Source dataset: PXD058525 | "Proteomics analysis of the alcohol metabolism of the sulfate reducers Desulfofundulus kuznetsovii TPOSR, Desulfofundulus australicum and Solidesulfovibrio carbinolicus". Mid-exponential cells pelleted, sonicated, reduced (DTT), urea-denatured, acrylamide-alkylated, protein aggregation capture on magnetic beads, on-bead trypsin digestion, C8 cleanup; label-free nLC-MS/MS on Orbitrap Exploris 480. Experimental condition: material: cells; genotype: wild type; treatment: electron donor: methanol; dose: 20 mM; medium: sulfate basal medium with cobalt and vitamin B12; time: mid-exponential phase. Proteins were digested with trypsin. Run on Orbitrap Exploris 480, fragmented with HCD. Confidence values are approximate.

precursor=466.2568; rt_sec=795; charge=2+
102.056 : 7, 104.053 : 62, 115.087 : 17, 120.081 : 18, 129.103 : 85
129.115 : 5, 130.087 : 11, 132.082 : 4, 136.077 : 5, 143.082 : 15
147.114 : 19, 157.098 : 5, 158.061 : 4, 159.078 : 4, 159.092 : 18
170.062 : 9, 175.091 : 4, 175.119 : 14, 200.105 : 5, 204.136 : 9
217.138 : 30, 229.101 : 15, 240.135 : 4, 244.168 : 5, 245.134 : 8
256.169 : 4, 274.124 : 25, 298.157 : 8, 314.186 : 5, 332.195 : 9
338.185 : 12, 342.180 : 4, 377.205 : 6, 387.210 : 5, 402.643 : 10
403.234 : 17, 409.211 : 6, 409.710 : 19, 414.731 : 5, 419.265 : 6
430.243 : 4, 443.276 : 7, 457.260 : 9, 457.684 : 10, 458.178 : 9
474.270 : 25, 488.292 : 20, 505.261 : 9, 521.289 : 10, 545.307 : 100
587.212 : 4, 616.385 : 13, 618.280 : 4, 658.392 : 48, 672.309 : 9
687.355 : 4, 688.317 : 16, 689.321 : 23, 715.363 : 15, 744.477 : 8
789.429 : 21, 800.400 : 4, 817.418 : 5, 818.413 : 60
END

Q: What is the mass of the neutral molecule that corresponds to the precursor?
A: 930.499 Da = 2 × (m/z − 1.00728).

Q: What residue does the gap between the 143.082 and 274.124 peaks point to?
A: Gap of 131.042 observed, consistent with residue mass 131.040 for methionine (M).

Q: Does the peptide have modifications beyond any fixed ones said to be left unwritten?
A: No modifications to list.

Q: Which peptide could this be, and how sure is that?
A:
1) AAMIAAAQGK - 99%

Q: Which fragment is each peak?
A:
- 545.307: y6
- 129.103: y1-H2O
- 104.053: imm(M)
- 658.392: y7
- 274.124: b3
- 474.270: y5
- 789.429: y8
- 147.114: y1
- 403.234: y4
- 115.087: a2
- 143.082: b2
- 130.087: y1-NH3
- 204.136: y2
- 332.195: y3
- 387.210: b4
- 314.186: y3-H2O
- 342.180: internal AAAQ
- 256.169: internal IAA